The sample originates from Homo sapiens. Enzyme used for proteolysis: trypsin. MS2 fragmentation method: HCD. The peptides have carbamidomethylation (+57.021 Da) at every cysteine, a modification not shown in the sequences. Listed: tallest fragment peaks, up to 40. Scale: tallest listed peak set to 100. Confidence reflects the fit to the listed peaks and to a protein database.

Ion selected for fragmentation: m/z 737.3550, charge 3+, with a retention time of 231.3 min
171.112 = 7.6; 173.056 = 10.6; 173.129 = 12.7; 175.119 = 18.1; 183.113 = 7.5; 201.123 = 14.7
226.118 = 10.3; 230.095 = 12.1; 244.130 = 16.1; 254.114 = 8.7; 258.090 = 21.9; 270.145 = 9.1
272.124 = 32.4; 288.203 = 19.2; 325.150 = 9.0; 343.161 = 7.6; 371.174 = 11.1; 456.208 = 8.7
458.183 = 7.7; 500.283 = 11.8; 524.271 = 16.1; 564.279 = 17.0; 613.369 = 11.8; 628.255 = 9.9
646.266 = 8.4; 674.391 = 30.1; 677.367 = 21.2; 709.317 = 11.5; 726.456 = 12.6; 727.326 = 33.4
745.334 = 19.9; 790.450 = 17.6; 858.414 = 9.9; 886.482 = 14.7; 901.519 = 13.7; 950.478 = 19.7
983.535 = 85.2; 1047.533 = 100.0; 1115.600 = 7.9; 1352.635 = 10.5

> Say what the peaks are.
175.12: y1 +R
288.20: y2 +L
564.28: y4 +M[Oxidation]E
677.37: y5 +L
790.45: y6 +L
950.48: y7 +C
1047.53: y8 +P
524.27: y8^2
1352.64: y11 +SSM
173.06: b2 +DG
272.12: b3 +V
343.16: b4 +A
458.18: b5 +D
646.27: b7 +ST
745.33: b8 +V
858.41: b9 +I
500.28: y4-CH4SO
613.37: y5-CH4SO
726.46: y6-CH4SO
886.48: y7-CH4SO
983.54: y8-CH4SO
254.11: b3-H2O
325.15: b4-H2O
628.26: b7-H2O
727.33: b8-H2O
244.13: a3
171.11: internal-VA
173.13: internal-TV-CO
183.11: internal-TV-H2O
201.12: internal-TV
230.10: internal-PC-CO
258.09: internal-PC
371.17: internal-PCL

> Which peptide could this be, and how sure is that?
DGVADSTVISSMPCLLM[Oxidation]ELR (firm)

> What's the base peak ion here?
m/z 1047.533, ion y8, the last 8 residues (PCLLMELR), charge 1+.

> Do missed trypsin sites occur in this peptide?
Missed sites: 0.